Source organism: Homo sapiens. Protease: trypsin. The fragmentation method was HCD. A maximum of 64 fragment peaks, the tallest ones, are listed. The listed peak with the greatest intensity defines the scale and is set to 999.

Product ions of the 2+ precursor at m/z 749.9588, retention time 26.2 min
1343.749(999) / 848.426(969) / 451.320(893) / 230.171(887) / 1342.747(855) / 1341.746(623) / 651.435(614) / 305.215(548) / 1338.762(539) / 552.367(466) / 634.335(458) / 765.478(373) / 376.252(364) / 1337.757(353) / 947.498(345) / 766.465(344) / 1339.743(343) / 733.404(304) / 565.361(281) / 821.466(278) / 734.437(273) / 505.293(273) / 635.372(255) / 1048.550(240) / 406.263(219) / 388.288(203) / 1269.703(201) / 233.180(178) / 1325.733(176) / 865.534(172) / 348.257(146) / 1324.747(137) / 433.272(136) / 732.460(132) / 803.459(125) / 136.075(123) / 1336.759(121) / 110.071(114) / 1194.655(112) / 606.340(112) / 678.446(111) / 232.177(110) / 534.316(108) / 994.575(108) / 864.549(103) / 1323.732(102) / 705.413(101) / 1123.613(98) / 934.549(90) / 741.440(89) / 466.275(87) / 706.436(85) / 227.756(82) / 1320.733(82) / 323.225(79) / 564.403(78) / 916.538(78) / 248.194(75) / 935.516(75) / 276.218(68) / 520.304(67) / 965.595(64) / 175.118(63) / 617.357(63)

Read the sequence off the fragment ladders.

Precursor neutral mass is 1497.903 Da (m/z 749.9588, charge state 2+).

y series, C-terminal end first, starting from the mass of water plus a proton (19.018):
y1 451.320: +432.302 = K(+304.21)
y2 565.361: +114.041 = N
y3 678.446: +113.085 = L/I
y4 765.478: +87.032 = S
y5 864.549: +99.071 = V
y6 965.595: +101.046 = T
Last y ion to whole peptide (MH+): 533.32 = possibly Q + T, after taking off the terminal +304.21 (order not shown)

b ions read from the N-terminal end; the starting point is a proton (1.007):
b1 406.263: +405.256 = T with the terminal +304.21
b2 534.316: +128.053 = Q
b3 635.372: +101.056 = T
b4 734.437: +99.065 = V
b5 821.466: +87.029 = S
b6 934.549: +113.083 = L/I
Remaining mass between the last b ion and MH+ - H2O: 546.35 = possibly K(+304.21) + N (order not shown)

With a calculated mass of 1497.901 Da, [+304.2071]-TQTVSINK[+304.2071] is the matched peptide. Caveat: nothing in these steps tells L from I.

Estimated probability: 0.99
Peaks accounted for:
451.320	y1
305.215	cleaved tag
765.478	y4
565.361	y2
821.466	b5
734.437	b4
635.372	b3
406.263	b1
803.459	b5-H2O
678.446	y3
534.316	b2
864.549	y5
934.549	b6
741.440	p-NH3^2+
916.538	b6-H2O
965.595	y6
617.357	b3-H2O